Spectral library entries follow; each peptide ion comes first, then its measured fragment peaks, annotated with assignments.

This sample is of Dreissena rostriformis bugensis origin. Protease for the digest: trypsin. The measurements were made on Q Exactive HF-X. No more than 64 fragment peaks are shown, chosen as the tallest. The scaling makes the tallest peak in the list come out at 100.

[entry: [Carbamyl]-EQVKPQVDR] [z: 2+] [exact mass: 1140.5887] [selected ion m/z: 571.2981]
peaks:
614.32/100% "y5"
129.10/82%
341.22/62%
301.11/36% "b2"
110.07/36%
175.12/34% "y1"
742.42/32% "y6"
673.33/22%
215.14/22%
147.11/22%
136.08/21%
120.08/21%
841.49/19% "y7"
195.09/18%
101.07/15% "Q immonium"
865.33/14%
244.17/13%
130.09/13%
173.06/12% "b1"
185.16/12%
243.13/11%
102.06/10% "E immonium"
928.56/10%
371.71/10% "y6++"
249.12/10%
476.77/10% "y8-NH3++"
550.30/10%
549.80/10%
226.12/9%
249.16/9%
258.11/9%
464.78/9%
540.79/9%
240.10/9%
260.20/9%
472.29/8%
228.17/8%
898.46/8%
200.14/8%
230.11/8%
433.17/7%
943.50/7%
699.46/7%
270.18/7%
562.79/7% "p-NH3++"
600.39/7%
476.28/7%
266.12/7%
441.73/6%
864.40/6%
167.09/6%
186.12/6%
307.14/5%
890.43/5%
213.16/5%
171.15/5%
554.33/5%
104.05/5%
129.07/5%
228.13/5%
801.42/5%
199.14/5%
563.28/5%
277.12/5%
Confidence: fairly high, 90%

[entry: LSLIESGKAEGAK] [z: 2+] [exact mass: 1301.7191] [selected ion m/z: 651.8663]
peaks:
129.10/100% "y1-H2O"
876.44/85% "y9"
296.20/64% "b3-H2O"
352.03/58%
747.40/49% "y8"
201.12/47% "b2"
110.07/45%
147.11/44% "y1"
989.53/43% "y10"
104.05/41%
320.06/32%
130.09/29% "y1-NH3"
175.12/29%
858.42/26%
228.13/25%
234.15/24%
136.08/23%
200.14/21% "y2-H2O"
495.27/20% "y10++"
120.08/20%
173.13/19% "a2"
199.18/19%
314.21/19% "b3"
642.35/19%
409.05/18%
101.07/17% "int(GA-CO)"
660.37/16% "y7"
551.81/15% "y11++"
1198.61/15%
475.25/15% "y5"
687.39/14%
191.08/14%
577.28/14%
211.11/14%
331.20/14%
240.13/14%
215.14/13% "int(IE-CO)"
214.50/13%
347.23/12%
404.22/12% "y4"
1164.64/12%
210.03/12%
183.11/12% "b2-H2O"
595.32/12% "y12++"
117.10/12%
429.72/11% "y9-H2O++"
275.17/11% "y3"
243.13/11% "int(IE)"
1102.63/11%
690.36/11%
406.22/11%
1174.63/11%
410.80/10%
102.06/10% "E immonium"
146.06/10%
791.41/10%
226.12/10%
244.17/10%
239.12/9%
634.28/9%
129.07/9% "int(GA)"
187.14/9%
282.14/9%
586.32/9% "y6-NH3"
Confidence: high, 99%

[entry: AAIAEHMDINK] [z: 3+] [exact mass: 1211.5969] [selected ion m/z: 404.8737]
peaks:
129.10/100% "y1-H2O"
136.08/93%
115.09/55% "a2"
147.11/45% "y1"
120.08/44%
110.07/41% "H immonium"
175.12/39%
157.13/37%
379.19/31% "y6++"
143.08/27% "b2"
130.09/25% "y1-NH3"
244.17/25%
226.12/24%
697.30/23%
185.13/22%
584.21/22%
620.31/22% "y5"
261.16/18% "y2"
516.32/18%
384.13/17% "int(HMD)"
479.23/16% "y8++"
757.36/16% "y6"
173.09/16%
228.13/16%
645.36/15%
580.32/15%
338.14/15% "int(AEH)"
239.08/15%
102.06/14% "E immonium"
104.05/14% "M immonium"
688.40/13%
471.29/13%
159.09/13%
374.24/12% "y3"
265.12/12%
489.27/11% "y4"
217.08/11%
514.26/11%
338.18/11%
204.14/11%
957.44/10% "y8"
434.70/10% "y7-H2O++"
239.11/10%
267.11/10%
579.33/9%
573.37/9%
234.14/9%
249.10/9%
244.13/9% "y2-NH3"
495.17/9%
143.12/9%
581.31/9%
297.12/8%
612.25/8%
269.11/8%
299.17/8%
117.10/8%
497.22/7% "int(HMDI)"
200.14/7%
201.12/7%
147.08/7%
796.40/7%
197.13/7%
345.22/7%
Confidence: high, 99%

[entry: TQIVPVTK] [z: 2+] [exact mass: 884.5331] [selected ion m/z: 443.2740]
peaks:
129.10/100% "y1-H2O"
230.11/78% "b2"
136.08/71%
119.08/66%
147.11/60% "y1"
248.16/58% "y2"
120.08/53%
110.07/43%
197.13/42%
656.43/42% "y6"
175.12/37%
543.35/34% "y5"
130.09/33% "y1-NH3"
445.28/32%
195.08/30%
223.11/29%
169.13/29%
201.12/25%
635.33/25%
298.18/21% "int(PVT)"
767.47/16% "y7-NH3"
143.12/16%
676.35/15%
381.22/15%
383.74/15% "y7-H2O++"
104.05/15%
157.13/14%
215.14/14%
474.23/14%
187.14/13%
343.20/13% "b3"
212.10/13% "b2-H2O"
159.11/13%
173.13/13%
404.23/13%
310.18/12%
485.29/12%
155.08/12%
185.16/12%
101.07/11% "Q immonium"
185.13/11%
426.27/10% "y4-H2O"
102.06/10%
230.15/10% "y2-H2O"
699.41/10%
115.09/9%
605.32/9%
183.11/9%
129.07/9%
187.11/8%
158.09/8%
591.36/8%
363.19/8%
518.29/8%
492.23/8%
226.12/8%
234.15/8%
200.14/8%
463.21/8%
262.14/8%
183.15/8%
585.33/7%
112.09/7%
231.10/7%
Confidence: fairly high, 95%

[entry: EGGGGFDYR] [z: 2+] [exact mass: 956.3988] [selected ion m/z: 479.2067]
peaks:
199.18/100%
732.39/93%
338.18/70% "y2"
201.12/65%
129.10/62%
501.31/49%
175.12/40% "y1"
200.14/33%
603.35/32%
453.21/32% "y3"
231.06/32%
600.38/31%
729.43/31%
136.08/31% "Y immonium"
147.11/31%
291.17/30%
110.07/28%
727.41/25%
657.30/25% "y5"
419.23/23%
130.09/22%
227.18/22%
845.47/22%
120.08/21% "F immonium"
185.06/21%
360.10/20%
402.20/20%
605.29/19%
248.16/18%
183.11/18%
203.07/18%
714.38/18%
102.06/18% "a1"
532.31/17%
799.35/16%
373.26/15%
228.13/15%
169.06/15% "b2-H2O"
283.10/15% "b4-H2O"
600.28/12% "y4"
771.34/12% "y7"
340.12/12% "b5-H2O"
245.08/12%
198.09/12%
101.07/11%
401.22/11%
230.08/11%
274.19/11%
934.42/11%
238.08/11%
301.13/10%
314.17/10%
215.14/10%
242.15/9%
255.11/9%
484.29/9%
385.22/9%
711.41/9%
115.05/9%
158.09/9% "y1-NH3"
243.13/8%
201.09/8%
177.10/8%
364.21/8%
Confidence: high, 99%